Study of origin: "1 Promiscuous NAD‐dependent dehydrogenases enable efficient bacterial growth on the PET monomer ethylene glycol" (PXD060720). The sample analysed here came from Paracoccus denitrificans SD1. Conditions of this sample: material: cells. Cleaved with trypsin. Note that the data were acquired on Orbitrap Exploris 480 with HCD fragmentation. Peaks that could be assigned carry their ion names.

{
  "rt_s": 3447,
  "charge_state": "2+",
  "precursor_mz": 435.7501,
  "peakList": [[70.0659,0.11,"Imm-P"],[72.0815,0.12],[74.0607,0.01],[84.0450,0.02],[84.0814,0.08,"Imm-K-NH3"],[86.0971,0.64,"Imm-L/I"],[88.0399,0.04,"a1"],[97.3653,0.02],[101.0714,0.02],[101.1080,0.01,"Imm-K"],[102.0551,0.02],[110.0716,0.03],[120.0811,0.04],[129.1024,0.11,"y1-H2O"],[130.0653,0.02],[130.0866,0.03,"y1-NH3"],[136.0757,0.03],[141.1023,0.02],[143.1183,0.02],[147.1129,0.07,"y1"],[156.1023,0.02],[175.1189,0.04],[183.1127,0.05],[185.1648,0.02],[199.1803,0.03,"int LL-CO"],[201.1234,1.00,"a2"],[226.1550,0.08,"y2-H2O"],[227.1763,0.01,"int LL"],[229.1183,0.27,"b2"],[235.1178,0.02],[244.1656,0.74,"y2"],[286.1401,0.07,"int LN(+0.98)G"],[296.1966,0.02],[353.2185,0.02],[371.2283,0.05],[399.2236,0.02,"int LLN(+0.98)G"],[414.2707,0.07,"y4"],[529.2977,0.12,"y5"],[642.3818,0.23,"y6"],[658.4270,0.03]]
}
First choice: DLLN(+0.98)GIPK
Reliability: confident
Alternatives: none in contention
Modified residues: deamidation on N4 | Formula: C39H67N9O13 | Theoretical neutral mass: 869.4858 Da | Precursor error: -0.2 ppm | Intensity explained: 86% | Backbone bonds with an ion: 5 of 7 | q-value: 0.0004 | Source protein: Cell shape-determining protein MreB (mreB, A1B9A4) | Residues: 259-266 | Organism: Paracoccus denitrificans | Order not shown by the fragments: D1-L2, G5-I6